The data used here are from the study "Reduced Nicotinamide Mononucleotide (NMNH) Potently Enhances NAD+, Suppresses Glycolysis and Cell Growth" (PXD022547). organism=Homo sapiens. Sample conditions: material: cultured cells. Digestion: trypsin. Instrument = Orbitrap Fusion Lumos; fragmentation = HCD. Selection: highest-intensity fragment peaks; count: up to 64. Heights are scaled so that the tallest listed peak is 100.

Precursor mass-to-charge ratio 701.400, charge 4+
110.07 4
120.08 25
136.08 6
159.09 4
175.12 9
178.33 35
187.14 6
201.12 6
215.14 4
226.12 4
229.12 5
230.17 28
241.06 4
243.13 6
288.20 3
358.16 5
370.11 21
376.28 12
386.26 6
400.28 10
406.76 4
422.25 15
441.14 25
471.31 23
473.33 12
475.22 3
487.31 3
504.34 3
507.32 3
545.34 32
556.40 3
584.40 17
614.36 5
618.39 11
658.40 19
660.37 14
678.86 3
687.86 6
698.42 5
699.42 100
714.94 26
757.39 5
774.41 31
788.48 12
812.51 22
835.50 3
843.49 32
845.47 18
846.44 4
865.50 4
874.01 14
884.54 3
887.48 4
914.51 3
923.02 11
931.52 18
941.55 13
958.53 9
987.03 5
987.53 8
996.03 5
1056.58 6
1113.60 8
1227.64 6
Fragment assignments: {"699.42": "b_5", "545.34": "y_5", "774.41": "y_7", "230.17": "whole tag", "714.94": "y_11^2+", "120.08": "F immonium", "471.31": "b_3", "812.51": "b_6", "658.40": "y_10^2+", "931.52": "y_15^2+", "584.40": "b_4", "874.01": "y_14^2+", "660.37": "y_6", "941.55": "b_7", "788.48": "y_12^2+", "400.28": "b_2", "958.53": "y_9", "175.12": "y_1", "987.53": "y_16-NH3^2+", "1113.60": "b_9", "1227.64": "b_10", "201.12": "TV internal", "243.13": "LE internal", "1056.58": "b_8", "229.12": "LD internal", "757.39": "y_7-NH3", "358.16": "DLE internal", "996.03": "y_16^2+", "987.03": "y_16-H2O^2+", "215.14": "LE-CO internal", "865.50": "y_14-NH3^2+", "914.51": "b_13-NH3^2+", "288.20": "y_2", "556.40": "a_4"}
Sequence: [+229.1629]-GLALDLEDGNFLK[+229.1629]LANN[+0.9840]GTVLR
Posterior probability: 98%
Modified residues: a TMT 6/10/11-plex tag on the N-terminus, a TMT 6/10/11-plex tag on K13 and deamidation on N17
Molecular formula: C119[13C]8H210N30[15N]2O38
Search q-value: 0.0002
From protein: 5'-nucleotidase domain-containing protein 1 (NT5DC1, Q5TFE4)
Location: 65-86
Precursor neutral mass: 2801.571 Da
Order not shown by the fragments: G1-L2, L14-A15, G18-V20